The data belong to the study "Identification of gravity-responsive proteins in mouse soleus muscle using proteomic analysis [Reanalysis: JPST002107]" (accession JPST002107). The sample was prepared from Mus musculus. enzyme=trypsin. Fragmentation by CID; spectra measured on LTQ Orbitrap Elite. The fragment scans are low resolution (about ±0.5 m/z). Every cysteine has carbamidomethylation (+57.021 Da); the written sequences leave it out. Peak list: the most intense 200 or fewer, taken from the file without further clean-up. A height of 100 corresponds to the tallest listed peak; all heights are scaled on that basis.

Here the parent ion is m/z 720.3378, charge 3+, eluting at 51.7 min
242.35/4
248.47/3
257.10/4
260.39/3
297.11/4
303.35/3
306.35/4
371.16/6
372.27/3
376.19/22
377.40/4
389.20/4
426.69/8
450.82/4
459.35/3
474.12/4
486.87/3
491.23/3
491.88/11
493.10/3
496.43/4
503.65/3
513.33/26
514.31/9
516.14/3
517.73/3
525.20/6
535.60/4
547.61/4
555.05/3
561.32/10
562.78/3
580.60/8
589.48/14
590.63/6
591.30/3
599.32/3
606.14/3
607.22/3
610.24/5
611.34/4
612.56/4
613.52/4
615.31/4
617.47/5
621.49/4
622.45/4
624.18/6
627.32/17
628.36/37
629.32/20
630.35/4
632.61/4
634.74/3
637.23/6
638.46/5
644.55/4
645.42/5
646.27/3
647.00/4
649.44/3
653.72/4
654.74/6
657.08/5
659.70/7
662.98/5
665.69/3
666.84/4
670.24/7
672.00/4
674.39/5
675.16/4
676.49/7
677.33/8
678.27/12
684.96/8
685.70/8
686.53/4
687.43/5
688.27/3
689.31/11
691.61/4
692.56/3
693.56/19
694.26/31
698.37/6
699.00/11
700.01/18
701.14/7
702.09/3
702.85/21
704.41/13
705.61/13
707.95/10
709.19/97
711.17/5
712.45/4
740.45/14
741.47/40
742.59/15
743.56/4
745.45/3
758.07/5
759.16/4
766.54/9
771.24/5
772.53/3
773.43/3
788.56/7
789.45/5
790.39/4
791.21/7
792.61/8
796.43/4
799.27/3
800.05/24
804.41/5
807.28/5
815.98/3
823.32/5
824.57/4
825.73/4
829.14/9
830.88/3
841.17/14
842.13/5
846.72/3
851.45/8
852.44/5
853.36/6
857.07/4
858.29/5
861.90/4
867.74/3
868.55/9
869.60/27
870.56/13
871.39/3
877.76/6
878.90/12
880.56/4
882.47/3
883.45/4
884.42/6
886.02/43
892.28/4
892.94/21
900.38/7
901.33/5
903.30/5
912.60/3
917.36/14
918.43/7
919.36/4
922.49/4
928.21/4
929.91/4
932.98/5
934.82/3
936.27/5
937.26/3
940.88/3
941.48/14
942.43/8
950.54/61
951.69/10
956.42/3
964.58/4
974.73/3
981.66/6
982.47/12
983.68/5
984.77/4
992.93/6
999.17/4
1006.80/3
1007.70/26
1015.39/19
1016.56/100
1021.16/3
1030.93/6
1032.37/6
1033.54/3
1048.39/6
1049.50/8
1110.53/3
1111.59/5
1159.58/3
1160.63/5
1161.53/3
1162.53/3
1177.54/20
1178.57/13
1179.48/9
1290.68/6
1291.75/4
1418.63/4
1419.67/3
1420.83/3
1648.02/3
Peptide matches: {"KMEGDLNEMEIQLN(+0.98)HSNR": "75%", "KMEGDLNEMEIQLNHSN(+0.98)R": "10%"}
Localization is not certain.
Identified fragments for the first candidate: y(3) at 376.19 | b(3) at 389.20 | y(8) 2+ at 491.88 | y(4) at 513.33 | y(4) isotope at 514.31 | b(5) at 561.32 | b(10) 2+ at 589.48 | y(5) at 628.36 | y(5) isotope at 629.32 | b(6) at 674.39 | y(6) at 741.47 | y(6) isotope at 742.59 | b(13) 2+ at 766.54 | y(13) 2+ at 800.05 | y(7)-H2O at 851.45 | y(7) at 869.60 | y(7) isotope at 870.56 | y(15) 2+ at 886.02 | b(8) at 917.36 | b(8) isotope at 918.43 | y(16)-H2O 2+ at 941.48 | y(16) 2+ at 950.54 | y(8)-H2O at 964.58 | y(8) at 982.47 | y(9) at 1111.59 | b(10) at 1177.54 | b(10) isotope at 1178.57 | b(11) at 1290.68 | b(11) isotope at 1291.75 | b(12) at 1418.63 | b(12) isotope at 1419.67